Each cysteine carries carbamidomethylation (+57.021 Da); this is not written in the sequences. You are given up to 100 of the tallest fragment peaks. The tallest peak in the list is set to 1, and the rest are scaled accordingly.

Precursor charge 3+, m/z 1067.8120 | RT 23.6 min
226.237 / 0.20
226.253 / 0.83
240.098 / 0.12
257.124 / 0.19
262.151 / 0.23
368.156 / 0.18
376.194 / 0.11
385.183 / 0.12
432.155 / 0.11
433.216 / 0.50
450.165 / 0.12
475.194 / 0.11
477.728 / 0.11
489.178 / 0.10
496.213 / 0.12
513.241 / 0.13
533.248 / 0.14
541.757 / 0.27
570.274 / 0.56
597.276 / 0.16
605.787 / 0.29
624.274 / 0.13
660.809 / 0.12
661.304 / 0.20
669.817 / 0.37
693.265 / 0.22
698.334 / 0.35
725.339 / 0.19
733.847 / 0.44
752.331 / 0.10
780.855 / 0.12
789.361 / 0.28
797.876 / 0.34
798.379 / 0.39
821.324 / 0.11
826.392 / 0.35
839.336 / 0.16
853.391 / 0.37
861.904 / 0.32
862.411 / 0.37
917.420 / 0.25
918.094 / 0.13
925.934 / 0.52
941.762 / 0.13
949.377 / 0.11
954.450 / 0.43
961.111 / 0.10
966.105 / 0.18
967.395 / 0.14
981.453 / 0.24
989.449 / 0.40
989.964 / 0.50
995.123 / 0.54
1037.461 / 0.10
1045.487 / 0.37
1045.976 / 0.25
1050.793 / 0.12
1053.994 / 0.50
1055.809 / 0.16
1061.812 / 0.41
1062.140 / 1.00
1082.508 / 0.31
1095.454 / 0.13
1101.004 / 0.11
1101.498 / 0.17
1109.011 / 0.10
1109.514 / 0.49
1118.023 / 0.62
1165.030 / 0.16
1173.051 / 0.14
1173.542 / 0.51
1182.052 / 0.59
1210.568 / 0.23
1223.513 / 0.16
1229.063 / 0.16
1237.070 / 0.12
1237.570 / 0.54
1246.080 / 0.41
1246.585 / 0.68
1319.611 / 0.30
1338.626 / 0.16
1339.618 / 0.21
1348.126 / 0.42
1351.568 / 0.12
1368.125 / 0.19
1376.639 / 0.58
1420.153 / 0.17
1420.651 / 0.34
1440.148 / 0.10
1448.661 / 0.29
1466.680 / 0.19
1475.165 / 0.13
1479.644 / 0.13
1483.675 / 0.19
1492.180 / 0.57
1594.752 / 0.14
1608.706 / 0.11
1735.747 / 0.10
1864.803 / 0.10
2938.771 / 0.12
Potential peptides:
1. SMSGSGGFQQQQQQQQQQQQQQQHGNSR, 99%
Mods: none
Elemental formula: C125H197N49O49S
Calculated monoisotopic mass: 3200.4150 Da
Share of listed intensity explained: 83%
Backbone bonds with an ion: 25 of 27
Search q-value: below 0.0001
Neutral mass: 3200.414 Da
Residues the ladder does not order: S1-M2, S27-R28
Ions assigned: precursor-NH3+++ at 1062.140, y20++ 13C at 1246.585, y18++ at 1118.023, y19++ at 1182.052, y23++ at 1376.639, y26++ at 1492.180, y5 at 570.274, y26+++ at 995.123, y20-NH3++ at 1237.570, y15++ at 925.934, y19-NH3++ at 1173.542, y4 at 433.216, y16++ at 989.964, y17++ at 1053.994, y18-NH3++ at 1109.514, y12++ at 733.847, y8 at 954.450, y22++ at 1348.126, precursor-H2O+++ at 1061.812, y20++ at 1246.080, y13++ 13C at 798.379, y14-NH3++ at 853.391, y14++ 13C at 862.411, y11++ at 669.817, y17-NH3++ at 1045.487, y6 at 698.334, y7 at 826.392, y24++ 13C at 1420.651, y13++ at 797.876, y14++ at 861.904, y9 at 1082.508, y21++ at 1319.611, y25++ at 1448.661, y10++ at 605.787, y13-NH3++ at 789.361, y9++ at 541.757, y15-NH3++ at 917.420, y16-NH3++ at 981.453, y2 at 262.151, y10 at 1210.568, b8-H2O at 693.265, y22-NH3++ at 1339.618, y11-NH3++ at 661.304, y12-NH3++ at 725.339, y12 at 1466.680, int(QQ) at 257.124, y23-NH3++ at 1368.125, y26-NH3++ at 1483.675, y25+++ at 966.105, y24++ at 1420.153, b12 at 1223.513, y11 at 1338.626, y10-NH3++ at 597.276, b9 at 839.336, y19-H2O++ at 1173.051, b10 at 967.395, y13 at 1594.752, y9-NH3++ at 533.248, int(QQQQ) at 513.241, b11 at 1095.454, y20-H2O++ at 1237.070, b5 at 450.165, int(QQQ) at 385.183, y11-H2O++ at 660.809, b13 at 1351.568, b10-H2O at 949.377, b5-H2O at 432.155, y3 at 376.194, b9-H2O at 821.324, y8++ at 477.728, y18-H2O++ at 1109.011, b16 at 1735.747, y25-NH3++ at 1440.148, b6-H2O at 489.178

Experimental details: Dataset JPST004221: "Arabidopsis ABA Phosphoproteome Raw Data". The material is from Arabidopsis thaliana. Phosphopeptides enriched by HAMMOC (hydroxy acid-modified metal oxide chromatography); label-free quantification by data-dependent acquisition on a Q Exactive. Experimental condition: strain: Col-0; genotype: wild type; material: shoot; treatment: abscisic acid (ABA); dose: 50 µM; time: 90 min; extract: phosphopeptide enrichment (HAMMOC). Digestion was done with trypsin. Peptides were fragmented with HCD and the spectra were recorded on Q Exactive.